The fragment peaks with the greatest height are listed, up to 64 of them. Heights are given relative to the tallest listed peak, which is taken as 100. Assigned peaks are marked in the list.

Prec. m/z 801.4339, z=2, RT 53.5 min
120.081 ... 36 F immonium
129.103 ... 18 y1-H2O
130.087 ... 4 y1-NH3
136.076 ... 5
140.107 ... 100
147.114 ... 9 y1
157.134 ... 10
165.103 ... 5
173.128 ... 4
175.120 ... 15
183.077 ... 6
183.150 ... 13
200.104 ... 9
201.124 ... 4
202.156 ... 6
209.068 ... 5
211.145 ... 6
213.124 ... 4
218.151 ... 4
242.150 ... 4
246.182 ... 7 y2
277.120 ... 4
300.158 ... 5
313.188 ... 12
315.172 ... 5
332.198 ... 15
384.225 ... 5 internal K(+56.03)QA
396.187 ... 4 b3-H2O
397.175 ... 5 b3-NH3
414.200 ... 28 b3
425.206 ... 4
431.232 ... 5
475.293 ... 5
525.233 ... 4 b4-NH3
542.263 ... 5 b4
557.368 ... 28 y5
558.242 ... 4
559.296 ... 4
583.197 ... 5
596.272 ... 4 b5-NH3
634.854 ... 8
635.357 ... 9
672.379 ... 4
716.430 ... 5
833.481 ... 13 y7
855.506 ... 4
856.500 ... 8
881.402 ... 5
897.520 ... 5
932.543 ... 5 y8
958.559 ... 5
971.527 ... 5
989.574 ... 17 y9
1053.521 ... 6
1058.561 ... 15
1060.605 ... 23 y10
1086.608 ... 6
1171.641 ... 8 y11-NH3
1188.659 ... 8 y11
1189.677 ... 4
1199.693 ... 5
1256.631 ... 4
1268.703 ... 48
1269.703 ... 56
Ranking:
- DNK(+56.03)QAGVFEPTIVK (prob. 0.90)
Mods: propionylation on K3 | Molecular formula: C72H116N18O23 | Calculated monoisotopic mass: 1600.8461 Da | Error: +4.5 ppm | Backbone bonds with an ion: 8 of 13 | Source protein: T-complex protein 1 subunit alpha (TCP1, P17987) | Protein positions: 497-510 | Precursor neutral mass: 1600.853 Da | Residues the ladder does not order: D1-K3, F8-E9, P10-I12

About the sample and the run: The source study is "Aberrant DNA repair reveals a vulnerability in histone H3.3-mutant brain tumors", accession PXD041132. Sample species: Homo sapiens. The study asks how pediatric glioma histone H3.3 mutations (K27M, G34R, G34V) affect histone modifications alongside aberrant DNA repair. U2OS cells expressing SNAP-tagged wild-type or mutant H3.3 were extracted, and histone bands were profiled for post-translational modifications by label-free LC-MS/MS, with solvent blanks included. Proteins were subjected to digestion with trypsin. Run on Q Exactive HF, fragmented with HCD.